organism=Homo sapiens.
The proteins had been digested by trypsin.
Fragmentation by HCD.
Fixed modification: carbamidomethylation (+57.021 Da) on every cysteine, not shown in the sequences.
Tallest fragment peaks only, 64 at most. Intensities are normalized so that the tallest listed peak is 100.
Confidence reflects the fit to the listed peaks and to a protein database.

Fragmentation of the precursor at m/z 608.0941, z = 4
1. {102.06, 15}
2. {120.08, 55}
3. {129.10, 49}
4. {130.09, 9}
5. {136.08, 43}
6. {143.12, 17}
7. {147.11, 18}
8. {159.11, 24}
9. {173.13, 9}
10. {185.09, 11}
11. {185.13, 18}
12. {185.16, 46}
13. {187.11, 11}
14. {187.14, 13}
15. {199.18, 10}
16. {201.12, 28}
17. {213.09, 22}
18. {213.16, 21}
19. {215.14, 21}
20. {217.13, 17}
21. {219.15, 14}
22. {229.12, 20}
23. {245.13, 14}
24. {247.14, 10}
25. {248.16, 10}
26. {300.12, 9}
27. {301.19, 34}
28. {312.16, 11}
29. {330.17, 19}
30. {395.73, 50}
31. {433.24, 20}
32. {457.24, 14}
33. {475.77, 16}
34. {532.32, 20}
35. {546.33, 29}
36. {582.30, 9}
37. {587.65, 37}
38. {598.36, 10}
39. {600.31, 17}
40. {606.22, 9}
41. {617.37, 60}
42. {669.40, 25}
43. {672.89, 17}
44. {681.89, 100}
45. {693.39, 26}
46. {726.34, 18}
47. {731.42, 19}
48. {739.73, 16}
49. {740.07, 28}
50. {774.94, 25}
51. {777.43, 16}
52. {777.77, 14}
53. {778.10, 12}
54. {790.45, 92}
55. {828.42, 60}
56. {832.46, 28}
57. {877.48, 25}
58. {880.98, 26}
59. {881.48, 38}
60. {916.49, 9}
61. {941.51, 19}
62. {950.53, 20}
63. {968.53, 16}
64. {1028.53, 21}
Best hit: VLKEQAPDSVEGLLNALRFTTK (almost certain)
Molecular formula: C108H181N29O34; Calculated mass: 2428.3326 Da; From protein: CYFIP-related Rac1 interactor A (CYRIA, Q9H0Q0); Order taken from the database: K3-Q5, G12-L13, N15-T20
Fragment annotation: 102.06 -> immonium E, 120.08 -> immonium F, 129.10 -> y1-18, 130.09 -> y1-17, 147.11 -> y1, 159.11 -> internal SV-28, 185.09 -> internal PD-28, 185.13 -> internal AL, 185.16 -> a2, 187.11 -> internal SV, 201.12 -> internal VE-28, 213.09 -> internal PD, 213.16 -> b2, 229.12 -> internal VE, 248.16 -> y2, 300.12 -> internal PDS, 457.24 -> internal KEQA, 475.77 -> y8^2, 532.32 -> y9^2, 587.65 -> y16^3, 598.36 -> b5, 617.37 -> y11^2, 669.40 -> b6, 672.89 -> y12-18^2, 681.89 -> y12^2, 731.42 -> y13^2, 739.73 -> y20^3, 740.07 -> y20^3+i, 774.94 -> y14^2, 777.43 -> y21^3, 832.46 -> y15^2, 880.98 -> y16^2, 881.48 -> b8, 916.49 -> y17^2, 950.53 -> y8